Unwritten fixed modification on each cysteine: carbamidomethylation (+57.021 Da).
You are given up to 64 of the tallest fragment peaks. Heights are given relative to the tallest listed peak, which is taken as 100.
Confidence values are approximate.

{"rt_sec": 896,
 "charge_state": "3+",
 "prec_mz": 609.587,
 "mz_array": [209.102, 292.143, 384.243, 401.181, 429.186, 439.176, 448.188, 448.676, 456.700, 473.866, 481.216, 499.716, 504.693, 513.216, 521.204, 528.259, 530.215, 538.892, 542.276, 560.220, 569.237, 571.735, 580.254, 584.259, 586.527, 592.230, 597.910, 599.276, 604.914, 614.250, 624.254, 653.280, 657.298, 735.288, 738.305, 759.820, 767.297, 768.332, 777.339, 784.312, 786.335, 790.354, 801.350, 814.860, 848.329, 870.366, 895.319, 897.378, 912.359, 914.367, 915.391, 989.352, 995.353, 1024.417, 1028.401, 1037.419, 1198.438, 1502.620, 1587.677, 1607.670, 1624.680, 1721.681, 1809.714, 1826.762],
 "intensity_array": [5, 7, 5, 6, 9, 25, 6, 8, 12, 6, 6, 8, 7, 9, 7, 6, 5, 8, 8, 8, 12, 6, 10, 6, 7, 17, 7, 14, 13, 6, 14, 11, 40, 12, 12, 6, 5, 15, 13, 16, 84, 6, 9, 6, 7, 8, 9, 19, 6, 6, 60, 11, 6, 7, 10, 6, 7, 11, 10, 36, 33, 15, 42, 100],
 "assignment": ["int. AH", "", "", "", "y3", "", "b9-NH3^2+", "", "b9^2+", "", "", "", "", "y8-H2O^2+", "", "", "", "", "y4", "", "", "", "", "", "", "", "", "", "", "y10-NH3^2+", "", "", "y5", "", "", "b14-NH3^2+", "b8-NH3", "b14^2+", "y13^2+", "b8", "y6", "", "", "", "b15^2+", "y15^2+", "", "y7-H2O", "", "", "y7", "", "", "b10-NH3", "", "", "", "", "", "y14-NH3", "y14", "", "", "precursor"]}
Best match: SDAAHTSNQEEDLHCL
Confidence: high, 99%
Modified residues: only the fixed ones; Chemical formula: C72H111N23O31S; Calculated mass: 1825.7537 Da; Intensity explained: 55%; Backbone bonds with an ion: 11 of 15; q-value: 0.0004; Peptide ends: one end was not made by the enzyme

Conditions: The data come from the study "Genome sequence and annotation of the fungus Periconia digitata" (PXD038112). Organism: Periconia digitata. Sample details: strain: Y3 (CNCM I-4278); material: mycelium. Cleaved with trypsin. Instrument for these spectra: timsTOF Pro.